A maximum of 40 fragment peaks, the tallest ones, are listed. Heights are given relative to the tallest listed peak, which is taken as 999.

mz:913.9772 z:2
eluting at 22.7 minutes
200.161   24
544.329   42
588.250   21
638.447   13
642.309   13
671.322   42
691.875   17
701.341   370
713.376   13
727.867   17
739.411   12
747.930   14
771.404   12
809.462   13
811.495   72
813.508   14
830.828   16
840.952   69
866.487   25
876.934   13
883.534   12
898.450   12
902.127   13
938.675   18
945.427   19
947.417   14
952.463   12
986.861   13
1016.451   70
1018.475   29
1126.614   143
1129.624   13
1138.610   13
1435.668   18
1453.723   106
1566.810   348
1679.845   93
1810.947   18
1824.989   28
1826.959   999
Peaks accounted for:
  544.33 y5
  588.25 b5
  642.31 b12++
  701.34 b6
  811.50 y8
  945.43 b8
  952.46 b9-CH4SO
  1016.45 b9
  1126.61 y11
  1453.72 b14
  1566.81 b15
Candidate peptides: {"GQRMDIPM(ox)APGLGLLLE": "90%"}
Monoisotopic mass: 1825.9430 Da
Bond coverage: 7 of 16
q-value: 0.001
From protein: Pseudouridylate synthase 1 homolog (pus-1, Q9XXN0)
Organism: Caenorhabditis elegans
Observed mass: 1825.940 Da
Order not fixed by the main ion series: G1-D5, P7-M8, P10-L12, G13-L14, L16-E17

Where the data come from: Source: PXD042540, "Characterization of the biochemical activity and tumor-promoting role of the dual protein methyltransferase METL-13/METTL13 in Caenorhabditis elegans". The biological source of the sample is Caenorhabditis elegans. Digestion was done with Glu-C.